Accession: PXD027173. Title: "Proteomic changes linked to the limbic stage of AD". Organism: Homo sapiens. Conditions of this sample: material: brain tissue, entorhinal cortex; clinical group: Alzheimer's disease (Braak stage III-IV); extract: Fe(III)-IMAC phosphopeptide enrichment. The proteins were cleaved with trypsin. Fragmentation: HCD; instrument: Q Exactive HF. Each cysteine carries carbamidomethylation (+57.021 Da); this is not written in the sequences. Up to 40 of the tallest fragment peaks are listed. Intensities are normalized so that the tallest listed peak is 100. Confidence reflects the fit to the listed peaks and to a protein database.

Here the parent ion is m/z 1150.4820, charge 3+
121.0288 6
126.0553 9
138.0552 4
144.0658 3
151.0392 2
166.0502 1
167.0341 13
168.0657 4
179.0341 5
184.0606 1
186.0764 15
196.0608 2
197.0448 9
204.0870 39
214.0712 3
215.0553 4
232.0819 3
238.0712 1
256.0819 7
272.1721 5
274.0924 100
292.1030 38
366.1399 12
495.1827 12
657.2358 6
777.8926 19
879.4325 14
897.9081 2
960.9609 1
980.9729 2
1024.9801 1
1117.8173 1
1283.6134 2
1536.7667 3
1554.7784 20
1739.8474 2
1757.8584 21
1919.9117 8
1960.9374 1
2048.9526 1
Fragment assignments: no assignments
Shortlist: not identified
Precursor neutral mass: 3448.424 Da